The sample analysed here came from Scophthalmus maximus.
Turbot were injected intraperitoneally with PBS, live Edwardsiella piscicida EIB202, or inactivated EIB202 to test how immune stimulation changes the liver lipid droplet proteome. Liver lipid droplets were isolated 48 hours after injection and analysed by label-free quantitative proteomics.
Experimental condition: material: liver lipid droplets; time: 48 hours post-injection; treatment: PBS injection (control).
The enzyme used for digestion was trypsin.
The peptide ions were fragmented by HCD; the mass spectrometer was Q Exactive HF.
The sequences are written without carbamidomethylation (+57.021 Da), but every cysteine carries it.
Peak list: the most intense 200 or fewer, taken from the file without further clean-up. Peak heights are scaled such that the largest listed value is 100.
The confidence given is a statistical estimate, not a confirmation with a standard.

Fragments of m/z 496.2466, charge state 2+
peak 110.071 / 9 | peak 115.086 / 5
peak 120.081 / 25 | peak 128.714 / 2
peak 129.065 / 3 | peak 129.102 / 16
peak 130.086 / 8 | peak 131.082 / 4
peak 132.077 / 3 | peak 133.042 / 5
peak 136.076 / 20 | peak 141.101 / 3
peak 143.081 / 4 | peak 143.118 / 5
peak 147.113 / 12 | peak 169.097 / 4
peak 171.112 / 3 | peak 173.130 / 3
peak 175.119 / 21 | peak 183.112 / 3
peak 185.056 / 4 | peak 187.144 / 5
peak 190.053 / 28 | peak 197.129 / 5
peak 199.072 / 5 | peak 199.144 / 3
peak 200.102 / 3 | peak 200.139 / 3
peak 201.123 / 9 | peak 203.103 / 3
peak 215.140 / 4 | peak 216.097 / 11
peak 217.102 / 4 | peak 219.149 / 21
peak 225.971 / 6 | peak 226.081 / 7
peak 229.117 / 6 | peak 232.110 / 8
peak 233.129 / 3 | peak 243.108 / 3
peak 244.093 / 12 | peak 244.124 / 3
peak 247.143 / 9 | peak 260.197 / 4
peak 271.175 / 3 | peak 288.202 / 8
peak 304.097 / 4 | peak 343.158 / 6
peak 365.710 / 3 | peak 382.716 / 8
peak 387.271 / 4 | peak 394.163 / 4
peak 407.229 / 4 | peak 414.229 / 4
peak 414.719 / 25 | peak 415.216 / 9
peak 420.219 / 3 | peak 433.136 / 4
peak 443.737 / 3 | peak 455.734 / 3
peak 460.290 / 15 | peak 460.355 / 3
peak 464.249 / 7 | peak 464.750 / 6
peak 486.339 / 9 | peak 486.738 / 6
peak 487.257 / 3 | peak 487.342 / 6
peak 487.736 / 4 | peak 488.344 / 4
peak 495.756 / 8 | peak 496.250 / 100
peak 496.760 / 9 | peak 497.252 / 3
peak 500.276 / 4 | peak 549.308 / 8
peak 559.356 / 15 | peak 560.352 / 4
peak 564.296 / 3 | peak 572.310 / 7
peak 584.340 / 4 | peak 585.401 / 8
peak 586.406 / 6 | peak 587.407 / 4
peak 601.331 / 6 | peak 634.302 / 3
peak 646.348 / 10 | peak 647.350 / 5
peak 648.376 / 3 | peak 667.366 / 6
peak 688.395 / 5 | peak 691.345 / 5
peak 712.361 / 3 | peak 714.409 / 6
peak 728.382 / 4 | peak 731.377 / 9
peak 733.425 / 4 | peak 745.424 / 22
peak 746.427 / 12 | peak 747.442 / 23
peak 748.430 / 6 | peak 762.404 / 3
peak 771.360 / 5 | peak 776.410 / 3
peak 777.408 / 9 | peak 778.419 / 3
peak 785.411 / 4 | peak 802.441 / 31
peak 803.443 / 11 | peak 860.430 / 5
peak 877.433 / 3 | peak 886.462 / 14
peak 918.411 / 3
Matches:
1) [+42.0106]-M[+15.9949]NEVSVVR (confidence 0.99)
PTMs: acetylation on the N-terminus and oxidation on M1
Calculated mass: 990.4804 Da
Precursor error: -1.8 ppm
Explained intensity: 28%
Bonds covered: 5 of 7
Protein's organism: Scophthalmus maximus
Ion assignments:
mz,ion
175.119,y1+
190.053,b1+
271.175,y5-H2O++
304.097,b2+
433.136,b3+
460.290,y4+
464.249,precursor-CH4SO++
464.750,precursor-CH4SO++ isotope
496.250,precursor++
559.356,y5+
688.395,y6+
785.411,y7-NH3+
802.441,y7+
803.443,y7+ isotope